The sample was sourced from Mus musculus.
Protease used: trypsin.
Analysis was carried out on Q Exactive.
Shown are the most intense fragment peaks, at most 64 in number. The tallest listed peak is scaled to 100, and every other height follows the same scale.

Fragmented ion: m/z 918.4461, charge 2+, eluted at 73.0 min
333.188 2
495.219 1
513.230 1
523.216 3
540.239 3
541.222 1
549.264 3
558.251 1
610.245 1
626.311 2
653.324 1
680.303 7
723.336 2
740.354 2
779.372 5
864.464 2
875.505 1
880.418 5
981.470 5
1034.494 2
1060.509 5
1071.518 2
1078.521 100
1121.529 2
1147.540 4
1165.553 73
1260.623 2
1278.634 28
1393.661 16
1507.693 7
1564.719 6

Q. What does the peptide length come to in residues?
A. Length: 18 residues.

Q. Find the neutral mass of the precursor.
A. A neutral mass of 1834.878 Da follows from (m/z − 1.00728) × 2.

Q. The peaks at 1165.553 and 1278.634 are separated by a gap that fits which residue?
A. Gap 113.081: leucine or isoleucine (L/I), residue mass 113.084.

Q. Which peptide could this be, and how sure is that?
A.
1) LGTGNDLSPTTVMSEGTR, high, 99%

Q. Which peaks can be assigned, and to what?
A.
ion	m/z
y3	333.19
y5	549.26
y6	680.30
y7	779.37
y8	880.42
y9	981.47
y10	1078.52
y11	1165.55
y12	1278.63
y13	1393.66
y14	1507.69
y15	1564.72
b6	558.25
y10-H2O	1060.51
y11-H2O	1147.54
y12-H2O	1260.62
b6-H2O	540.24
b6-NH3	541.22
b7-H2O	653.32
b8-H2O	740.35

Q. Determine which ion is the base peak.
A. m/z 1078.521 is labelled y10, which refers to the last 10 residues (PTTVMSEGTR), charge 1+.